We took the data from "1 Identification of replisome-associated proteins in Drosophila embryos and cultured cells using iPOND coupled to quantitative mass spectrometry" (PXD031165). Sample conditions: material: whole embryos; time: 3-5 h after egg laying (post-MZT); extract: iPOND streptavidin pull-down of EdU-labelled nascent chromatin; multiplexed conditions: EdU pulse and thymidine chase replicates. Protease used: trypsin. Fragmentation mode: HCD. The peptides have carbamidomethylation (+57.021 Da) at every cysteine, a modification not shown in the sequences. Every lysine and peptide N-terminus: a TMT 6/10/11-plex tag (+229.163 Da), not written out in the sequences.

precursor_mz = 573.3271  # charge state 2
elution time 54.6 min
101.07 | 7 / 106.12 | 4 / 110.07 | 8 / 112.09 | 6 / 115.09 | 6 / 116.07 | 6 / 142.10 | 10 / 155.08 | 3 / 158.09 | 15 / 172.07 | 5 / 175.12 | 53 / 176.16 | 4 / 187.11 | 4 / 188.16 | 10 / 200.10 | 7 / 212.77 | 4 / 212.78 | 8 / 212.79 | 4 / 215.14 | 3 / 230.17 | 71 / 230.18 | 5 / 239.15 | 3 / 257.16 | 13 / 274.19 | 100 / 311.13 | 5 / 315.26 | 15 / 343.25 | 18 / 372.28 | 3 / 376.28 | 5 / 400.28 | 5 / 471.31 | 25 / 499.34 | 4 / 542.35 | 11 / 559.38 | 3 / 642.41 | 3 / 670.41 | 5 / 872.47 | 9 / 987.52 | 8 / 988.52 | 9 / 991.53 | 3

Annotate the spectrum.
175.12 is y1 +R, 274.19 is y2 +V, 343.25 is b1 +I, 471.31 is b2 +Q, 542.35 is b3 +A, 670.41 is b4 +Q, 872.47 is b6 +SD, 158.09 is y1-NH3, 257.16 is y2-NH3, 315.26 is a1, 642.41 is a4, 200.10 is int QA, 101.07 is imm Q, 112.09 is imm R-NH3, 230.17 is intact tag

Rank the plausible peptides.
* IQAQSDVR (confidence 99%)

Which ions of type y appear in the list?
y1 and y2.

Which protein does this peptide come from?
Kinesin like protein 67a (Klp67A, P91945), residues 142 to 149.

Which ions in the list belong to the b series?
b1, b2, b3, b4 and b6.